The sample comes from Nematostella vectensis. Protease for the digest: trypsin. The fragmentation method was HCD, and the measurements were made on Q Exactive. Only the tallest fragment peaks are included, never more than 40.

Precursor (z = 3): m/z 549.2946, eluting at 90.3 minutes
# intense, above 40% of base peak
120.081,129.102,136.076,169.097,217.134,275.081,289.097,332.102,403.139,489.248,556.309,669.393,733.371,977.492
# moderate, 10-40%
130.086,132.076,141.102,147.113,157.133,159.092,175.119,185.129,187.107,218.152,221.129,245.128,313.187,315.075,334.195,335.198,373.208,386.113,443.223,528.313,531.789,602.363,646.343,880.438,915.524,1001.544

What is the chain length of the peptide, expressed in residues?
It has 16 residues.

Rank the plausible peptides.
DKGAAIIPFSGELEAK 90%

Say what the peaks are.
{"147.113": "y1", "218.152": "y2", "646.343": "y6", "733.371": "y7", "880.438": "y8", "977.492": "y9", "489.248": "y9(2+)", "443.223": "b5", "556.309": "b6", "669.393": "b7", "335.198": "b7(2+)", "129.102": "y1-H2O", "130.086": "y1-NH3", "528.313": "a6", "313.187": "internal GAAI", "120.081": "imm F"}

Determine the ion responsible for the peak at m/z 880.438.
The identity of the m/z 880.438 peak is y8: the last 8 residues (FSGELEAK), charge 1+.

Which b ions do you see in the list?
b5, b6 and b7.